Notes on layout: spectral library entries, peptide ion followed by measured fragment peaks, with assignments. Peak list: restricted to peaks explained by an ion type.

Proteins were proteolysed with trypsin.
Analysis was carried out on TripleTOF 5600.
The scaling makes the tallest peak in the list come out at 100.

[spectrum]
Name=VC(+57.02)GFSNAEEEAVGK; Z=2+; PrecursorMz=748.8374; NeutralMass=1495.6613
Peak m/z, RelativeIntensity, Annotation
120.079, 3, immonium F
260.105, 12, b2
303.198, 3, y3
317.123, 12, b3
374.238, 5, y4
388.135, 3, int EEE
452.155, 3, int C(+57.02)GFS
632.330, 7, y6
736.310, 3, b7
761.362, 4, y7
832.415, 6, y8
946.465, 8, y9
1033.477, 19, y10
1194.471, 2, b11
1219.542, 3, y12-H2O
1237.558, 25, y12
1350.583, 2, b13
1397.600, 7, y13
1496.668, 100, precursor
Confidence in the match: 0.99